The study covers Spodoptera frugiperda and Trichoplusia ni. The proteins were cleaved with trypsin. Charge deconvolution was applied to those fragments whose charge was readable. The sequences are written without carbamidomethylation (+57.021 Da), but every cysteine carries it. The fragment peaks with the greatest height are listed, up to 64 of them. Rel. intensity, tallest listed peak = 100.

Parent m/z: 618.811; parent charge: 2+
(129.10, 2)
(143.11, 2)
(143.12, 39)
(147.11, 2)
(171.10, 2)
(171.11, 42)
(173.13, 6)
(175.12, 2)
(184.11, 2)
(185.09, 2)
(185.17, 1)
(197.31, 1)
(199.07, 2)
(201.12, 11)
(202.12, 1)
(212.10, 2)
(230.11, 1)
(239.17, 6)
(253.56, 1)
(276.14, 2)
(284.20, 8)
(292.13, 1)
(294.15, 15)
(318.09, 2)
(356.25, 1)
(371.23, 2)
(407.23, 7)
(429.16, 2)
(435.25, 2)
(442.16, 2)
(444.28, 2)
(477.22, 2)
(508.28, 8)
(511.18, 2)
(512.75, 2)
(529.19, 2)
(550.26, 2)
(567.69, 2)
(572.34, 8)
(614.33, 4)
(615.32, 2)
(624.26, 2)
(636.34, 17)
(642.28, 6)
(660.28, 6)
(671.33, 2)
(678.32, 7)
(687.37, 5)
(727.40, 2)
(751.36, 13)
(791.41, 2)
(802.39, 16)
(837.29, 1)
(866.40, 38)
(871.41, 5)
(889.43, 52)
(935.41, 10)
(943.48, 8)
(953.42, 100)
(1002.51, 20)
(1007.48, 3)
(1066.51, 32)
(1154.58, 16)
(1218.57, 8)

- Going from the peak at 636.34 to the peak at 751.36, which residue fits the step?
  The interval measures 115.02 and matches aspartate (D), residue mass 115.03.

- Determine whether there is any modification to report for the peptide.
  Yes, the peptide is modified: deamidation on N5 and oxidation on M11.

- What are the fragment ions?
  - 147.11: y1 +K
- 294.15: y2 +M(ox)
- 407.23: y3 +I
- 508.28: y4 +T
- 636.34: y6 +GA
- 751.36: y7 +D
- 866.40: y8 +N(deam)
- 953.42: y9 +S
- 477.22: y9^2+
- 1066.51: y10 +I
- 171.11: b2 +AV
- 284.20: b3 +I
- 371.23: b4 +S
- 943.48: b10
- 129.10: y1-18
- 276.14: y2-18
- 444.28: y4-64
- 572.34: y6-64
- 687.37: y7-64
- 802.39: y8-64
- 889.43: y9-64
- 935.41: y9-18
- 1002.51: y10-64
- 143.12: a2
- 173.13: IS-28 internal
- 201.12: IS internal
- 212.10: GAT-18 internal
- 230.11: GAT internal
- 318.09: SN(deam)D internal

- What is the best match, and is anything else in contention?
  AVISN(deam)DGATIM(ox)K, probability 99%